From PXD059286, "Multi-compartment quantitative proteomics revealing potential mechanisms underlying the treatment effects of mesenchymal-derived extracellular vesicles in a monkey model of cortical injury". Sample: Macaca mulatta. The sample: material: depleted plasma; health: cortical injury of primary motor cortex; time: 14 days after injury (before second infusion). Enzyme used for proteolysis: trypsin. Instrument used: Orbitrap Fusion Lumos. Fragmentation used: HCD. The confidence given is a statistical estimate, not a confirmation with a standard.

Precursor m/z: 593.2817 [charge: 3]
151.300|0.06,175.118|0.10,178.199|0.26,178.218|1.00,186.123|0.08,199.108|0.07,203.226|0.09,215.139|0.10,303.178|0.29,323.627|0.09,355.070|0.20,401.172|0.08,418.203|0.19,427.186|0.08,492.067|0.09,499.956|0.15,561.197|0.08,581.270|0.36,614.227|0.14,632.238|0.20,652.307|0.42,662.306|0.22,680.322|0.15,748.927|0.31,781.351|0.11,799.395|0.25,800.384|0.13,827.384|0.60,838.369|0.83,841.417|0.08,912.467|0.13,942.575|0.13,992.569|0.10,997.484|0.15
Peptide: RSW(+15.99)FSFLGEAYDGAR - 0.70
Labelled peaks:
mz,ion
175.118,y1
303.178,y3
418.203,y4
581.270,y5
652.307,y6
781.351,y7
838.369,y8
680.322,b5
827.384,b6
997.484,b8
401.172,y4-NH3
662.306,b5-H2O